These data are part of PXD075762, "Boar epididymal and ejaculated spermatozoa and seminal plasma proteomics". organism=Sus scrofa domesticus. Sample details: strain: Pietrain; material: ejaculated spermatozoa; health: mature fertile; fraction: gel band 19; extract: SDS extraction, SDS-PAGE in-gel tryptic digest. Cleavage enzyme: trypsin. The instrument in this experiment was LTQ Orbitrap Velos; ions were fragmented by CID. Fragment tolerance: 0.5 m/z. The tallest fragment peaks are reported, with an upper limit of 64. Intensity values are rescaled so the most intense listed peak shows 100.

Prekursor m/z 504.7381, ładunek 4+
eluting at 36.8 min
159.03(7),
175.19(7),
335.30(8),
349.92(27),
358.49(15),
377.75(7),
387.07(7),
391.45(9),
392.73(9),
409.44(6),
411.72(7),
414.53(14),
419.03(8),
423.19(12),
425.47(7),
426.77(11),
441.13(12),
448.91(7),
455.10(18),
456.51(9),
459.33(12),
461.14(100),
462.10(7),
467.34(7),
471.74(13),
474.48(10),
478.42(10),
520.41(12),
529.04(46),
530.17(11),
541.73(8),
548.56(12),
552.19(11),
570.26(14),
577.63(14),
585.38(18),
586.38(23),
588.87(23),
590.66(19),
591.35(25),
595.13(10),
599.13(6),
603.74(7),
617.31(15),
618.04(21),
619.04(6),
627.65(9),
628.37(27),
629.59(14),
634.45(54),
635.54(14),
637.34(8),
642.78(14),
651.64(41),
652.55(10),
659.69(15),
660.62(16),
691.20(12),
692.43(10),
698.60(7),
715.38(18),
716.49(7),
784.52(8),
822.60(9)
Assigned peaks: y1 +R at 175.19, y4 +GHC[+57.0215] at 529.04, y6++ +HW at 426.77, y9++ +DFG at 586.38, y10++ +F at 659.69, b4 at 441.13, b5 +E at 570.26, b11++ at 651.64, b5-H2O at 552.19, b4-H2O or b7++ at 423.19, y3-NH3 or y7++ at 455.10, y5 or y11-NH3++ at 715.38, immonium W at 159.03, y4 M+1 at 530.17
Possible identities:
1. LGRNEKFDFGHWGHC[+57.0215]R (prob. 85%)
Modifications: carbamidomethylation on C15; Matched intensity: 26%; Residues whose order the peaks leave open: L1-N4, D8-G10, G13-C15